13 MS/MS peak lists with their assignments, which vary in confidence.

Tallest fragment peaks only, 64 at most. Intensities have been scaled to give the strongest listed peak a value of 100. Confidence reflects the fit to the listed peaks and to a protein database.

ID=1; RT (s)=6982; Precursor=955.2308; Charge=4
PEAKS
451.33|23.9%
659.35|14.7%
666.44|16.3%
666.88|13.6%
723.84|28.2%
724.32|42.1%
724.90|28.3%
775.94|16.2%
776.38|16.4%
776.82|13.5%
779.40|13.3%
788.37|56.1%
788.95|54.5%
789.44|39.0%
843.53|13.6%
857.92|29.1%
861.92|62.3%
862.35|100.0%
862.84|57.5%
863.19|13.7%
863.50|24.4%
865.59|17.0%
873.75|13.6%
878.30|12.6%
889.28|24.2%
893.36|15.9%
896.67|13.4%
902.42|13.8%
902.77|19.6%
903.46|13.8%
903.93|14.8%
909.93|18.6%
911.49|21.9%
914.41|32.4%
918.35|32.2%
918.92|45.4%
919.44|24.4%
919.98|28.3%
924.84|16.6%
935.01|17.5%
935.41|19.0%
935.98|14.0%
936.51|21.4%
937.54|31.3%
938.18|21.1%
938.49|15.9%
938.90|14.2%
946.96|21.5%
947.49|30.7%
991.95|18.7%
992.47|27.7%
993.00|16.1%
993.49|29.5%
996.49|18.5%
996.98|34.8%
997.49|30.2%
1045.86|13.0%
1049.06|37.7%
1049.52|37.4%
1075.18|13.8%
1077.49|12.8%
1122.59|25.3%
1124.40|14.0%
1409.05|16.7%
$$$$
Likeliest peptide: FQSSAVMALQEASEAYLVGLFEDTNLC(cam)AIHAK(tmtpro)
How sure: 90%
Theoretical neutral mass: 3816.9027 Da; Intensity explained: 22%; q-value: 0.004; From protein: Histone H3.2 (H3C15, Q71DI3); Protein positions: 85-116; Neutral mass: 3816.894 Da; Residues the ladder does not order: F1-L9, Q10-L17, T24-C27, A28-I29, H30-A31
Fragment ions: 451.33 is y1, 659.35 is y3, 843.53 is y5, 666.44 is y9++, 723.84 is y10++, 788.37 is y11++, 861.92 is y12++, 946.96 is y14++, 996.49 is y15++, 935.41 is b9, 914.41 is b17++, 991.95 is b19++, 918.35 is b9-NH3 or y13++

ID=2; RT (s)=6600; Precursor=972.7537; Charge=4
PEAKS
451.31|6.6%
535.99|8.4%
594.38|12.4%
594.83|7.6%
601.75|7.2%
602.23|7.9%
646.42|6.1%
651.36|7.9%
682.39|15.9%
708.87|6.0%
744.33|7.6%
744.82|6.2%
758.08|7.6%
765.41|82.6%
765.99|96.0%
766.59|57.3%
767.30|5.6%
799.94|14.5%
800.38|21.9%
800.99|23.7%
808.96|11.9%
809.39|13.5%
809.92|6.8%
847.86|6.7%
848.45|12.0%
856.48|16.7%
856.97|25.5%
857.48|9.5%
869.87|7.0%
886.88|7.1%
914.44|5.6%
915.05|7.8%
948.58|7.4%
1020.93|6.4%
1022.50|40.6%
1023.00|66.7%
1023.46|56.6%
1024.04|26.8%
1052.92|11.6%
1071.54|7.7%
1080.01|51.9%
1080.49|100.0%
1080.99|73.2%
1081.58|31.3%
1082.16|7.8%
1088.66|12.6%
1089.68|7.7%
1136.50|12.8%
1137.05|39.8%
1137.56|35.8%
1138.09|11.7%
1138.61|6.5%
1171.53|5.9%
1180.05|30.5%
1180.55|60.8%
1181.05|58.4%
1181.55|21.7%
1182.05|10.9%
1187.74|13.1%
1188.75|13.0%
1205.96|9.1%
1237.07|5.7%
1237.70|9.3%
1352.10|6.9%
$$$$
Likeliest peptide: (tmtpro)-VLELDTLVDNLSIDPSSGDIWVGC(cam)HPN(deam)GQK(tmtpro)
How sure: 90%
Theoretical neutral mass: 3886.9908 Da; Intensity explained: 27%; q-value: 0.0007; From protein: Serum paraoxonase/arylesterase 2 (PON2, Q15165); Protein positions: 260-289; Neutral mass: 3886.986 Da; Residues the ladder does not order: V1-E3, L4-L7, D9-L11, P15-D19, G23-H25, P26-Q29
Fragment ions: 451.31 is y1, 848.45 is y5, 601.75 is y8++, 651.36 is y9++, 744.33 is y10++, 800.99 is y11++, 1022.50 is y16++, 682.39 is y16+++, 1080.49 is y17++, 1136.50 is y18++, 1180.55 is y19++, 646.42 is b3, 1088.66 is b7, 1187.74 is b8, 594.38 is b8++, 808.96 is b12++, 856.48 is b5-H2O, 1089.68 is b7 iso1

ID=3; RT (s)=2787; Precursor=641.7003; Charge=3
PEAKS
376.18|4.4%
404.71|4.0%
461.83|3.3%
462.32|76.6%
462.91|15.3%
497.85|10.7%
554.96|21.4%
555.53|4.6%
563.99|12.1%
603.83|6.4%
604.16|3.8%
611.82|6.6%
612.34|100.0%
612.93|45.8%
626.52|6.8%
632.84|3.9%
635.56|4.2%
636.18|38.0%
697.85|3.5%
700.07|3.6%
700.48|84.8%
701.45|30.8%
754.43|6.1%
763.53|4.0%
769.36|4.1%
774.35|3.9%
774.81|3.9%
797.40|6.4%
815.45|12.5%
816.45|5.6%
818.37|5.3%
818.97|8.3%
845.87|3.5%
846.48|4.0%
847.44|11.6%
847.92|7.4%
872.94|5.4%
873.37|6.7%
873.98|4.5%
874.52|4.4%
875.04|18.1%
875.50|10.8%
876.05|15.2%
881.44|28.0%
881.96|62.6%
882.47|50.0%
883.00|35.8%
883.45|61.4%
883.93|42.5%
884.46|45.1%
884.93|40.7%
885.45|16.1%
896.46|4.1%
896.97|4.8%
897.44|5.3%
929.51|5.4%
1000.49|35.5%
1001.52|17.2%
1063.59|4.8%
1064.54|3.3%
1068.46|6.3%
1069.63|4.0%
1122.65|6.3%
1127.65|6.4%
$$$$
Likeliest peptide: (tmtpro)-AK(tmtpro)DANN(deam)GNLQLR
How sure: 98%
Theoretical neutral mass: 1922.0831 Da; Intensity explained: 38%; From protein: Lupus La protein (SSB, P05455); Protein positions: 286-297; Neutral mass: 1922.079 Da; Residues the ladder does not order: K2-D3, G7-N8, Q10-L11
Fragment ions: 700.48 is y6, 815.45 is y7, 929.51 is y8, 1000.49 is y9, 376.18 is b1, 462.32 is b3++, 497.85 is b4++, 554.96 is b5++, 612.34 is b6++, 697.85 is b8++, 754.43 is b9++, 875.04 is b11++, 701.45 is y6 iso1, 816.45 is y7 iso1, 1001.52 is y9 iso1

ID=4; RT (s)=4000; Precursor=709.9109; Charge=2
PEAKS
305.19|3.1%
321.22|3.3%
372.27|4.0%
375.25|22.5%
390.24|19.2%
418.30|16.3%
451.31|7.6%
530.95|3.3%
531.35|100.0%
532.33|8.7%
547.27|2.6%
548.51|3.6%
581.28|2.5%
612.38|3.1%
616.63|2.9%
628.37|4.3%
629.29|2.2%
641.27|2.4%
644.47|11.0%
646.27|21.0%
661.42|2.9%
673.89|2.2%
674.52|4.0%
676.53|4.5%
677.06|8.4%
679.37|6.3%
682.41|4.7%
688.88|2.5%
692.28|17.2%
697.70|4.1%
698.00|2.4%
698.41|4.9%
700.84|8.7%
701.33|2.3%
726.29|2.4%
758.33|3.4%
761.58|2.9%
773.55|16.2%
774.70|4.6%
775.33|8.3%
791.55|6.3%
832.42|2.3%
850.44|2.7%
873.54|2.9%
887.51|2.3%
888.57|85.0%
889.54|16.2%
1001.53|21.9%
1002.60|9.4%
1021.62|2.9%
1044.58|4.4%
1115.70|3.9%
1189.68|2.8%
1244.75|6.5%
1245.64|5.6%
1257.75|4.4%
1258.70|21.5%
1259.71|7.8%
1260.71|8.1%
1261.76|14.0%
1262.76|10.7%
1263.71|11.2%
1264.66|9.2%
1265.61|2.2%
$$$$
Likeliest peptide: not identified
Neutral mass: 1417.807 Da

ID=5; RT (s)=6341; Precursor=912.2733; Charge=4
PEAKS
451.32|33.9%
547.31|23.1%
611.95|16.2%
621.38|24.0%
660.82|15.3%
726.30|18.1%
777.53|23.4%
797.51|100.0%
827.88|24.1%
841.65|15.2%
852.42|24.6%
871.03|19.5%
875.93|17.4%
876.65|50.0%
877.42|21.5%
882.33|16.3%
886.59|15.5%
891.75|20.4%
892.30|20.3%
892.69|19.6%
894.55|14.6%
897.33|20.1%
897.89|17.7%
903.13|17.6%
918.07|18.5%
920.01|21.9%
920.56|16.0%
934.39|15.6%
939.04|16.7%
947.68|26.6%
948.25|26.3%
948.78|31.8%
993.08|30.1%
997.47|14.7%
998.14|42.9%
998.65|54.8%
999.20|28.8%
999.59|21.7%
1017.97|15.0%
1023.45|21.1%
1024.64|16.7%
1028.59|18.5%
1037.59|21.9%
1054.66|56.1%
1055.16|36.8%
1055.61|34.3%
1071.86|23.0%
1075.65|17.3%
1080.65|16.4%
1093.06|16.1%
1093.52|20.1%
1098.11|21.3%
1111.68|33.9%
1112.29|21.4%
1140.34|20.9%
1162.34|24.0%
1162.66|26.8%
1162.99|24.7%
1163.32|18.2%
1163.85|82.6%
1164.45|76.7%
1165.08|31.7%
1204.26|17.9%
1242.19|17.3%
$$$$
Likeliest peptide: (tmtpro)-TC(cam)ESDTLEALLLTASERPK(tmtpro)PLLFK(tmtpro) with an M+1 precursor
How sure: 75%
Neutral mass: 3645.064 Da (M+1 peak)
Fragment ions: 451.32 is y1, 998.14 is y12++, 1054.66 is y13++, 897.33 is b5, 876.65 is b13++, 1098.11 is b17++, 1093.52 is b7-H2O, 1111.68 is b7 or y14++

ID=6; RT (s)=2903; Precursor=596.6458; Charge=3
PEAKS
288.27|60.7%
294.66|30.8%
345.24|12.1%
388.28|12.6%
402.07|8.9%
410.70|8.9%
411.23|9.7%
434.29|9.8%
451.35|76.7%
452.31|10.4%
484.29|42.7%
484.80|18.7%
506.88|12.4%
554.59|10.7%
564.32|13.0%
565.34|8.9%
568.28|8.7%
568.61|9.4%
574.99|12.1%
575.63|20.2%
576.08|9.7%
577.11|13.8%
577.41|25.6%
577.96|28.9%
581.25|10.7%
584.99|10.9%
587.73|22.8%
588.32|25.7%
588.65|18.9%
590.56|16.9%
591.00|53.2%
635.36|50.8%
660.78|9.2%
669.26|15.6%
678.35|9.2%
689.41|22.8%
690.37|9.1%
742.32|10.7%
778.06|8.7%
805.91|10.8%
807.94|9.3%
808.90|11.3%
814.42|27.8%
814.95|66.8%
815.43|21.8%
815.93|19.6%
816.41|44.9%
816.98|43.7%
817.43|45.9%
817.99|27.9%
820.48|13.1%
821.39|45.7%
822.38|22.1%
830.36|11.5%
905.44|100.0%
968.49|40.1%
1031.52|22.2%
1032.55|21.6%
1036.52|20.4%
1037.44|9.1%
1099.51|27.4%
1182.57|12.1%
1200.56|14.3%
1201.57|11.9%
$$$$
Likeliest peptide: (tmtpro)-SQN(deam)GEFMTHK(tmtpro)
How sure: 98%
Theoretical neutral mass: 1786.9169 Da; Intensity explained: 39%; From protein: Caldesmon (CALD1, Q05682); Protein positions: 493-502; Neutral mass: 1786.916 Da; Residues the ladder does not order: S1-N3, G4-E5
Fragment ions: 451.35 is y1, 588.32 is y2, 294.66 is y2++, 689.41 is y3, 345.24 is y3++, 820.48 is y4, 484.29 is y5++, 577.41 is y7++, 635.36 is b3, 821.39 is b5, 968.49 is b6, 1099.51 is b7, 1200.56 is b8, 669.26 is b9++, 434.29 is y1-NH3, 1182.57 is b8-H2O, 591.00 is precursor-H2O+++, 452.31 is y1 iso1, 690.37 is y3 iso1, 822.38 is b5 iso1, 1201.57 is b8 iso1

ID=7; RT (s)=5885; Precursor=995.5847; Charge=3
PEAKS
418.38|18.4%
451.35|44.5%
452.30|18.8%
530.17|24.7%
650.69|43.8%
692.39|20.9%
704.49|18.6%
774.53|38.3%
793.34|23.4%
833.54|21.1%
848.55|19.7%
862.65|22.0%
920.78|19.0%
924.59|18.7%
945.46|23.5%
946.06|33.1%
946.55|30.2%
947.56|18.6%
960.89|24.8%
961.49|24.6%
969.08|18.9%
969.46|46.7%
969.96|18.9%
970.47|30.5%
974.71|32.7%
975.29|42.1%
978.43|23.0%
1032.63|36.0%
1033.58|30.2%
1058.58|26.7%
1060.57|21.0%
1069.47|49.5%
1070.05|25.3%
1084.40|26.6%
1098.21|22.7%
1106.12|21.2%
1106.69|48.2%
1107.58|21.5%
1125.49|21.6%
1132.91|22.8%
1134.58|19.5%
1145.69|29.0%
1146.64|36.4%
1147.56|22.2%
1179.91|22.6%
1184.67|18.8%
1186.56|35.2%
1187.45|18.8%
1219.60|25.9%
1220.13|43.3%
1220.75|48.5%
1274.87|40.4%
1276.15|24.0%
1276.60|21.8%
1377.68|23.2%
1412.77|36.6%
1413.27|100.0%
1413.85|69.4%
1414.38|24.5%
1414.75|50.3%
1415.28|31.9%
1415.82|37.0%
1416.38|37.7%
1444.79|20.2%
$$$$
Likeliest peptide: (tmtpro)-LQLN(deam)GNLQLELAQVLAQERPK(tmtpro)
How sure: 95%
Theoretical neutral mass: 2983.7316 Da; Intensity explained: 26%; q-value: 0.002; From protein: Fatty acid synthase (FASN, P49327); Protein positions: 1188-1208; Neutral mass: 2983.732 Da; Residues the ladder does not order: L3-N4, G5-N6, L9-V14
Fragment ions: 451.35 is y1, 704.49 is y3, 833.54 is y4, 961.49 is y5, 1032.63 is y6, 1145.69 is y7, 1106.12 is y17++, 1220.13 is y19++, 418.38 is b1, 774.53 is b4, 945.46 is b6, 1058.58 is b7, 1186.56 is b8, 920.78 is b14++, 1219.60 is b19++, 452.30 is y1 iso1, 1033.58 is y6 iso1, 1187.45 is b8 iso1

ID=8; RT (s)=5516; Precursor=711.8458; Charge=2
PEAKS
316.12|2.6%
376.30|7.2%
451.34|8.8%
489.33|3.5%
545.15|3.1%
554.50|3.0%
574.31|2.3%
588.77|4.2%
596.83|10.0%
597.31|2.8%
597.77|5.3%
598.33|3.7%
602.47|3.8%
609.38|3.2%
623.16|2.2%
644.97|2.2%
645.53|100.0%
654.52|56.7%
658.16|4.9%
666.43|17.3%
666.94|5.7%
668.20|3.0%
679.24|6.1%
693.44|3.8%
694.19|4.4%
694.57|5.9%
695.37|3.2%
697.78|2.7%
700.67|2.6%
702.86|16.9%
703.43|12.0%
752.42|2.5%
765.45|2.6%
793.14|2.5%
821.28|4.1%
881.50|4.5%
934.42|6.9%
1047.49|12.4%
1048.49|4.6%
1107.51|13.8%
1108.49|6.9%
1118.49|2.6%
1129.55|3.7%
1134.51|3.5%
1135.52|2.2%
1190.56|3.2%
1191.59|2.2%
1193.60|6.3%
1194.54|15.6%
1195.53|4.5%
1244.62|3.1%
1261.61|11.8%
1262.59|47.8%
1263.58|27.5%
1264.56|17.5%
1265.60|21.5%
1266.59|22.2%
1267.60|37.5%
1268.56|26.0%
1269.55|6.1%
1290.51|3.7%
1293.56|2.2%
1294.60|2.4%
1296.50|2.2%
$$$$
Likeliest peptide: (tmtpro)-ALLYLC(cam)GGDD with a sodium ion in place of a proton (+21.982 Da); the site is not settled
How sure: 40%
Neutral mass: 1421.677 Da
Fragment ions: 545.15 is y5, 658.16 is y6, 821.28 is y7, 934.42 is y8, 1047.49 is y9, 376.30 is b1, 489.33 is b2, 602.47 is b3, 765.45 is b4, 1267.60 is b9, 702.86 is precursor-H2O++, 1048.49 is y9 iso1, 1268.56 is b9 iso1

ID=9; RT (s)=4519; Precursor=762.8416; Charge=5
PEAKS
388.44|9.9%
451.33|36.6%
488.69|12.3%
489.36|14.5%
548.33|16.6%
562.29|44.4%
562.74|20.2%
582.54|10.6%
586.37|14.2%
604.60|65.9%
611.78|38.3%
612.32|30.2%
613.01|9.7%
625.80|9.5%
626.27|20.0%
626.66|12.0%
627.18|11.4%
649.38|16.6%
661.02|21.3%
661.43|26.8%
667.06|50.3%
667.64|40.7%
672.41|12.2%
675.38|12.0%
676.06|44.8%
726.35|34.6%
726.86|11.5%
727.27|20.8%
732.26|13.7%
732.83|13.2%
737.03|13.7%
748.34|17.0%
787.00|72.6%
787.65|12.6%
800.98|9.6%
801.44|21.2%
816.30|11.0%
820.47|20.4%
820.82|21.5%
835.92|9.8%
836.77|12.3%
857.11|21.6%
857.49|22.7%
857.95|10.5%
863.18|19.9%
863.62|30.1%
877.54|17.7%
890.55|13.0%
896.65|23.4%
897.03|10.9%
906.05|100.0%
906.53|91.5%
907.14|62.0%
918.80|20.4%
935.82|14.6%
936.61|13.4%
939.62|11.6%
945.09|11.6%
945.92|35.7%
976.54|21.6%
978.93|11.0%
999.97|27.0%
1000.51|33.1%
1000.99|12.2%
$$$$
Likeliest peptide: (tmtpro)-NEESLVFVQTDK(tmtpro)PIYK(tmtpro)PEQTVK(tmtpro) with an M+1 precursor
How sure: 99%
Theoretical neutral mass: 3808.1769 Da; Intensity explained: 22%; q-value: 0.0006; From protein: Alpha-2-macroglobulin (A2M, Q7SIH1); Protein positions: 124-145; Neutral mass: 3809.172 Da (M+1 peak); Residues the ladder does not order: N1-E2, E3-L5, F7-V8, Q9-T10, D11-K12, P13-V21
Fragment ions: 451.33 is y1, 906.05 is y10++, 787.00 is y12+++, 863.62 is y14+++, 548.33 is b2, 877.54 is b5, 976.54 is b6, 1000.51 is b12++, 649.38 is a3

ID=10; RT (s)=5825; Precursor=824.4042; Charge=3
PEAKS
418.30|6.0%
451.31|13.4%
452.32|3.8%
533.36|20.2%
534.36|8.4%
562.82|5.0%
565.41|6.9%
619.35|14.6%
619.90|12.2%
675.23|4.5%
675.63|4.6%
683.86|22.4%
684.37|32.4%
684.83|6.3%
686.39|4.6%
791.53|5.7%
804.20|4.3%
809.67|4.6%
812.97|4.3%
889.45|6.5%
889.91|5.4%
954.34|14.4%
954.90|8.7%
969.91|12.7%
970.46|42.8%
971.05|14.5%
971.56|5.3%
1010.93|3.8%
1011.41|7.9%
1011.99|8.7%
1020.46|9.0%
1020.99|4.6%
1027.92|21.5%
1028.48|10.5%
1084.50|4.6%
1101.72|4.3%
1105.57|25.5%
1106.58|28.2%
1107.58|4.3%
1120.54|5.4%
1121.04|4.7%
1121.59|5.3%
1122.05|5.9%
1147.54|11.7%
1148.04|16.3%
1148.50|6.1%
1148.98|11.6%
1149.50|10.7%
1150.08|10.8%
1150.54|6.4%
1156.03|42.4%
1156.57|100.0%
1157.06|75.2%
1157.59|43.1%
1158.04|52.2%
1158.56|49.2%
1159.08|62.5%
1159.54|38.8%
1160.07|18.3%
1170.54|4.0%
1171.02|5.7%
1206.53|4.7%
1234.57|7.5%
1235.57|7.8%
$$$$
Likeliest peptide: (tmtpro)-IDFYFDENPYFENK(tmtpro), carrying a sodium ion in place of a proton (+21.982 Da) at an undetermined site
How sure: 35%
Neutral mass: 2470.191 Da
Fragment ions: 451.31 is y1, 565.41 is y2, 619.35 is y7++, 683.86 is y8++, 969.91 is y12++, 1027.92 is y13++, 418.30 is b1, 533.36 is b2, 1105.57 is b6, 1234.57 is b7, 954.34 is b12++, 1010.93 is b13++, 1106.58 is y6-NH3, 452.32 is y1 iso1, 534.36 is b2 iso1, 1107.58 is y6-NH3 iso1

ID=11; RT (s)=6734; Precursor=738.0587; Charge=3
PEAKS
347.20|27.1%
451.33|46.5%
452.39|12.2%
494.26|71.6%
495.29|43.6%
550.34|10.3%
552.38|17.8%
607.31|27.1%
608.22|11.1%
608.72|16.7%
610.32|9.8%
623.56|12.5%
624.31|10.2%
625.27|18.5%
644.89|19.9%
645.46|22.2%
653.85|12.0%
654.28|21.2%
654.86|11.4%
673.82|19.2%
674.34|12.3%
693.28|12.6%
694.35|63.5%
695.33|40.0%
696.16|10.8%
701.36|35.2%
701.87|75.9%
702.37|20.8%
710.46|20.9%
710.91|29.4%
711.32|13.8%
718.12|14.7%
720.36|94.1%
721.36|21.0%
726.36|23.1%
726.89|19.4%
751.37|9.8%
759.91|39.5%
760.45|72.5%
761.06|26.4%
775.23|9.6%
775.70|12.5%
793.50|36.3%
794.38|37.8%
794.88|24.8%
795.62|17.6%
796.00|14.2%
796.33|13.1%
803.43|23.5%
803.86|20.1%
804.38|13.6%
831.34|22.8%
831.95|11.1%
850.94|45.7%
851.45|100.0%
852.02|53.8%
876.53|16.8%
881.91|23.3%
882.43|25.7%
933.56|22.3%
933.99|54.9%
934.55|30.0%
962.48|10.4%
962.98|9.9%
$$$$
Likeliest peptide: (tmtpro)-ETDLLLDDSLVSIFGN(deam)R
How sure: 85%
Theoretical neutral mass: 2211.1595 Da; Intensity explained: 28%; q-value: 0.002; From protein: Peroxiredoxin-5, mitochondrial (PRDX5, P30044); Protein positions: 160-176; Neutral mass: 2211.154 Da; Residues the ladder does not order: E1-L5, L6-D8, G15-R17
Fragment ions: 347.20 is y3, 494.26 is y4, 607.31 is y5, 694.35 is y6, 793.50 is y7, 876.53 is b5, 610.32 is b8++, 653.85 is b9++, 710.46 is b10++, 759.91 is b11++, 803.43 is b12++, 933.99 is b14++, 701.36 is b10-H2O++, 850.94 is b13-H2O++, 608.22 is y5 iso1

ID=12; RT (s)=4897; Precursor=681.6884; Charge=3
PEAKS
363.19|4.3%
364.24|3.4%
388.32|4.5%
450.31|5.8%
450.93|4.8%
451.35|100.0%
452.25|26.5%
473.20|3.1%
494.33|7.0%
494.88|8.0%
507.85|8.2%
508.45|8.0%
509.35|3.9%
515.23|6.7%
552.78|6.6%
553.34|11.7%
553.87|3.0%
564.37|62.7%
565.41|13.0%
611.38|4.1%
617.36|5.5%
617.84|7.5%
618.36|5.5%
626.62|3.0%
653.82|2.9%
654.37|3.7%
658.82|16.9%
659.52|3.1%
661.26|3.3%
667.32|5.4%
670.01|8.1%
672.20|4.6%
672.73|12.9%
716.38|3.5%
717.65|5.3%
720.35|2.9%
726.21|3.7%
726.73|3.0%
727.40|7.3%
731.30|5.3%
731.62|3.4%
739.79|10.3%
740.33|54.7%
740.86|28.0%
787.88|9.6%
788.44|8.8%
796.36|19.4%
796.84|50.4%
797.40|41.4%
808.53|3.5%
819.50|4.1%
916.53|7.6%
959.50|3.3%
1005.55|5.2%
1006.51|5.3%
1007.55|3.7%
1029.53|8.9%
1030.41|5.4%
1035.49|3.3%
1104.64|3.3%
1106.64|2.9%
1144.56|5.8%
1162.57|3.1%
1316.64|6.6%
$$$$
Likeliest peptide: (tmtpro)-FGYDEIDN(deam)GYLK(tmtpro)
How sure: 95%
Theoretical neutral mass: 2042.0494 Da; Intensity explained: 45%; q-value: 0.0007; From protein: Peroxisomal acyl-coenzyme A oxidase 1 (ACOX1, Q15067); Protein positions: 230-241; Neutral mass: 2042.043 Da; Residues the ladder does not order: G2-E5, N8-G9
Fragment ions: 451.35 is y1, 564.37 is y2, 727.40 is y3, 507.85 is y6++, 796.36 is y11++, 916.53 is b5, 1029.53 is b6, 1144.56 is b7, 1316.64 is b9, 658.82 is b9++, 740.33 is b10++, 654.37 is b3-H2O, 565.41 is y2 iso1, 1030.41 is b6 iso1

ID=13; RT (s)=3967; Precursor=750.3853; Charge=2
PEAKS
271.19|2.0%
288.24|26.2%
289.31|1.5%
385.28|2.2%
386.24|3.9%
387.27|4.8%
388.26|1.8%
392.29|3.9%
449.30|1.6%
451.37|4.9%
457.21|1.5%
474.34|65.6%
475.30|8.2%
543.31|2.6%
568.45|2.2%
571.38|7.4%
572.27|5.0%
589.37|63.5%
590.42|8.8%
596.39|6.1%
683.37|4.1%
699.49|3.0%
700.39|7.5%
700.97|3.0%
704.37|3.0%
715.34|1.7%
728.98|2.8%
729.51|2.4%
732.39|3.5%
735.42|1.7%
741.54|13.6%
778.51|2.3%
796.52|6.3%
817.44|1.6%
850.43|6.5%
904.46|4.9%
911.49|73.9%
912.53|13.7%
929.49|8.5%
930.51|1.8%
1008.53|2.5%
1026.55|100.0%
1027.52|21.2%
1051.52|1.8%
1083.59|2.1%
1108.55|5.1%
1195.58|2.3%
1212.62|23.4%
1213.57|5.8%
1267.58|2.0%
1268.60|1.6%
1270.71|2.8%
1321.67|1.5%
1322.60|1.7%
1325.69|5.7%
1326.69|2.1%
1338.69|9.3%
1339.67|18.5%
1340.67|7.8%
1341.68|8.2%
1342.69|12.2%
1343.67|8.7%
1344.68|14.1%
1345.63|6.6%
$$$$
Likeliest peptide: (tmtpro)-SGFSLDN(deam)GELR
How sure: 99%
Theoretical neutral mass: 1498.7588 Da; Intensity explained: 74%; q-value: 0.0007; From protein: NSFL1 cofactor p47 (NSFL1C, Q9UNZ2); Protein positions: 189-199; Neutral mass: 1498.756 Da; Residues the ladder does not order: none
Fragment ions: 288.24 is y2, 474.34 is y4, 589.37 is y5, 704.37 is y6, 904.46 is y8, 1108.55 is y10, 392.29 is b1, 449.30 is b2, 596.39 is b3, 683.37 is b4, 796.52 is b5, 911.49 is b6, 1026.55 is b7, 1083.59 is b8, 1212.62 is b9, 1325.69 is b10, 271.19 is y2-NH3, 571.38 is y5-H2O, 778.51 is b5-H2O, 1008.53 is b7-H2O, 1195.58 is b9-NH3, 568.45 is a3, 741.54 is precursor-H2O++, 475.30 is y4 iso1, 590.42 is y5 iso1, 912.53 is b6 iso1, 1027.52 is b7 iso1, 1213.57 is b9 iso1, 1326.69 is b10 iso1

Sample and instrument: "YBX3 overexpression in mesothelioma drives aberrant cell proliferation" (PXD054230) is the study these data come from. The sample was sourced from Homo sapiens. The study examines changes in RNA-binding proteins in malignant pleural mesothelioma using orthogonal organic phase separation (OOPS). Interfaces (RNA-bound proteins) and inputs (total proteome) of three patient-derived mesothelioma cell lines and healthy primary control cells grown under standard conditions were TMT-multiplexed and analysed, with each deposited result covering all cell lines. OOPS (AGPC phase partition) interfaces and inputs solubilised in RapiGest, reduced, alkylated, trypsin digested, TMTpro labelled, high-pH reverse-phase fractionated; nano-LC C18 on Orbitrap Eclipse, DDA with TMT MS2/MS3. Conditions of this sample: material: cultured cells; mixed conditions: mesothelioma patient-derived cell lines 7T, 8T, 13T and healthy primary control cells. The protease here was trypsin. Fragmentation | CID. Fragment tolerance: 0.5 m/z.